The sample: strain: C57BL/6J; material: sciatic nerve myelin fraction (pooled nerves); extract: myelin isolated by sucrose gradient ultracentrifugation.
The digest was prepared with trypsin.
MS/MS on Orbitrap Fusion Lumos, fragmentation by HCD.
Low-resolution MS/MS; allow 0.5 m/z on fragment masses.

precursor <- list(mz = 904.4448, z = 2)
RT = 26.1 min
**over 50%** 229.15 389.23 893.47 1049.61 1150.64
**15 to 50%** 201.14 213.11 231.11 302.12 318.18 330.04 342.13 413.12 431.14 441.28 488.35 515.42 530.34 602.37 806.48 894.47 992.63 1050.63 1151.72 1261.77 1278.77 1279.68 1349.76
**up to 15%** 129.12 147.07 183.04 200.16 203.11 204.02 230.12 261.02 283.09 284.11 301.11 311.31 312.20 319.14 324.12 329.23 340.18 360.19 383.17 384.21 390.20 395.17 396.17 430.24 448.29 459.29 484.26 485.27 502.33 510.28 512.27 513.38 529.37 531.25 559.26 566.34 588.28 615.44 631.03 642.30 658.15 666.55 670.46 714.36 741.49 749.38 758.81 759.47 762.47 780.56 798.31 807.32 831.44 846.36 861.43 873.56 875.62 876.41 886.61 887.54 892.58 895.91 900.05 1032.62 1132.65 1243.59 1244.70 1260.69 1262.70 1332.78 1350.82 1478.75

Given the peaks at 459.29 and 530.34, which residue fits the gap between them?
The two peaks differ by 71.05; this matches alanine (A), residue mass 71.04.

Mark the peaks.
y1 147.07, y4 318.18, y5 389.23, y6 488.35, y7 602.37, y8 749.38, y9 806.48, y10 893.47, y11 992.63, y12 1049.61, y13 1150.64, y14 1278.77, y15 1349.76, y16 1478.75, b2 229.15, b4 459.29, b5 530.34, b7 759.47, y1-H2O 129.12, y4-NH3 301.11, y10-H2O 875.62, y10-NH3 876.41, y12-NH3 1032.62, y13-H2O 1132.65, y14-H2O 1260.69, y14-H2O++ 631.03, y15-NH3 1332.78, b3-H2O 312.20, b4-H2O 441.28, b5-H2O 512.27, b7-H2O 741.49, b8-H2O 798.31, a2 201.14, a3 302.12, a5 502.33, y5 isotope 390.20, b5 isotope 531.25, y9 isotope 807.32, y10 isotope 894.47, y12 isotope 1050.63, y13 isotope 1151.72, y14 isotope 1279.68, y15 isotope 1350.82

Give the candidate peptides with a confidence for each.
VETEAQTGVSGFNVAGGGK - confident